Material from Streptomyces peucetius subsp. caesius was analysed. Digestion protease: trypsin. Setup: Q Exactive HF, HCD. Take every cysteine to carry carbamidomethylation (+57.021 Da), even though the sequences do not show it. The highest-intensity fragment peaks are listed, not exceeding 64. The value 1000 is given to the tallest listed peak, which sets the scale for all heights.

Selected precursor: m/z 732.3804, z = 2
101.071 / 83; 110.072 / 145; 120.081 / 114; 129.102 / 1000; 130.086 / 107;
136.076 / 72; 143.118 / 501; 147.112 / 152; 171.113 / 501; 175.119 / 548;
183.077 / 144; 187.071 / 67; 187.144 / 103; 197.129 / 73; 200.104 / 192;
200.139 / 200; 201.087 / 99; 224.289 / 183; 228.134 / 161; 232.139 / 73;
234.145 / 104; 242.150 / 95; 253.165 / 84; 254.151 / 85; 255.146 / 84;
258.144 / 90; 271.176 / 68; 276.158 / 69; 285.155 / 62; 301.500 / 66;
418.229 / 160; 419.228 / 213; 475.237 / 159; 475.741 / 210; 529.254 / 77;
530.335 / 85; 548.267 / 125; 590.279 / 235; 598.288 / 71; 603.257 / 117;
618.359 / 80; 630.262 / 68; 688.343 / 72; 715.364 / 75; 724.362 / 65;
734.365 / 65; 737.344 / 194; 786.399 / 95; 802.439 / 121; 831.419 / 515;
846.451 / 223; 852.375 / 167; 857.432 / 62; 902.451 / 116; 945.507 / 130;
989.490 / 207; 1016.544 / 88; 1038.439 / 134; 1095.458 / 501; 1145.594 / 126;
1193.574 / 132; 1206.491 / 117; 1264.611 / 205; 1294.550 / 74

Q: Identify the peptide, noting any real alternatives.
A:
- AKAGFSAPSVEGQSK	very high

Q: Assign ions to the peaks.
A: [(101.071, "immonium Q"), (120.081, "immonium F"), (129.102, "y_1-18"), (130.086, "y_1-17"), (147.112, "y_1"), (200.139, "b_2"), (234.145, "y_2"), (253.165, "b_3-18"), (254.151, "b_3-17"), (271.176, "b_3"), (419.228, "y_4"), (548.267, "y_5"), (688.343, "y_14-17^2+"), (734.365, "y_7"), (831.419, "y_8"), (902.451, "y_9"), (989.490, "y_10"), (1193.574, "y_12"), (1264.611, "y_13")]
Apparently also in the isolation window: AVAQGGEDFGDAAEK, 2+, precursor 732.84. Ions: b_2 171.113, b_3 242.150, y_4 418.229, y_6 590.279, y_7 737.344, y_8 852.375, y_10 1038.439, y_11 1095.458, y_13 1294.550